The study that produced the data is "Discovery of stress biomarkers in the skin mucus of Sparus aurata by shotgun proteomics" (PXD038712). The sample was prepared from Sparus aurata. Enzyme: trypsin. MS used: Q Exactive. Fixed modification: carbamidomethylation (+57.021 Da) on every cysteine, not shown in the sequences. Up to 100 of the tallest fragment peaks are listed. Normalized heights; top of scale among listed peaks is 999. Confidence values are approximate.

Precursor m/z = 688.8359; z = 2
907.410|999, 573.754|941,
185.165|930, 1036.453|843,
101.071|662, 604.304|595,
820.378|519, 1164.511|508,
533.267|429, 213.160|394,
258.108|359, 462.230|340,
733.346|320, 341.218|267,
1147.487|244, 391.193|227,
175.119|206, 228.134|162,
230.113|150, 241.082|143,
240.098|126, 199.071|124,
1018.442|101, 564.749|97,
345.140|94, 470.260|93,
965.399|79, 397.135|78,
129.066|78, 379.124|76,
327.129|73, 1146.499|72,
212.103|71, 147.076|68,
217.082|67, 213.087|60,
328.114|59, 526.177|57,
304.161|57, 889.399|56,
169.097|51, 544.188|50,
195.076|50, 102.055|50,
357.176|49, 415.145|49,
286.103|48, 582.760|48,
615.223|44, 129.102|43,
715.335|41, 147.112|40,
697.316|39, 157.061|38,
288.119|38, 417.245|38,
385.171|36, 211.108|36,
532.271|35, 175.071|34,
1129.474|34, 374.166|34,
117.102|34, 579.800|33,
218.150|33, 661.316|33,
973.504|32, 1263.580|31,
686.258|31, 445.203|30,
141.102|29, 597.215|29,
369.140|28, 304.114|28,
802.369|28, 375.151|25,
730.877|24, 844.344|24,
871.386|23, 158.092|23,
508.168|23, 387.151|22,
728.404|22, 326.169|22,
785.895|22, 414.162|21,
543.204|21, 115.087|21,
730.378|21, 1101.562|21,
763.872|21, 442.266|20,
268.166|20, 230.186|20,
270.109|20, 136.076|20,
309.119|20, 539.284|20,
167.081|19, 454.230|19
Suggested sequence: LVQESSEAAASER
Probability: 0.99
Other possibilities: none found
Calculated monoisotopic mass: 1375.6579 Da
Error: -0.5 ppm
Share of listed intensity explained: 84%
Bonds covered: 12 of 12
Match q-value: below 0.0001
Neutral mass: 1375.657 Da
Residues whose order the peaks leave open: none
Fragment matches: y1 = 175.119; y2 = 304.161; y3 = 391.193; y4 = 462.230; y5 = 533.267; y6 = 604.304; y7 = 733.346; y8 = 820.378; y9 = 907.410; y10 = 1036.453; y11 = 1164.511; y11++ = 582.760; y12 = 1263.580; b2 = 213.160; b3 = 341.218; b4 = 470.260; y1-NH3 = 158.092; y3-NH3 = 374.166; y4-NH3 = 445.203; y7-H2O = 715.335; y8-H2O = 802.369; y9-H2O = 889.399; y10-H2O = 1018.442; y11-H2O = 1146.499; y11-NH3 = 1147.487; y11-H2O++ = 573.754; b5-H2O = 539.284; a2 = 185.165; a4 = 442.266; internal SS-CO = 147.076; internal SS-H2O = 157.061; internal SS = 175.071; internal ES-H2O = 199.071; internal AAS-H2O = 212.103; internal ES = 217.082; internal VQ = 228.134; internal AAS = 230.113; internal QE-H2O = 240.098; internal QE = 258.108; internal SEA-H2O = 270.109; internal ESS-H2O = 286.103; internal SEA = 288.119; internal ESS = 304.114; internal QES-H2O = 327.129; internal QES = 345.140; internal VQE = 357.176; internal SSEA = 375.151; Q immonium = 101.071; E immonium = 102.055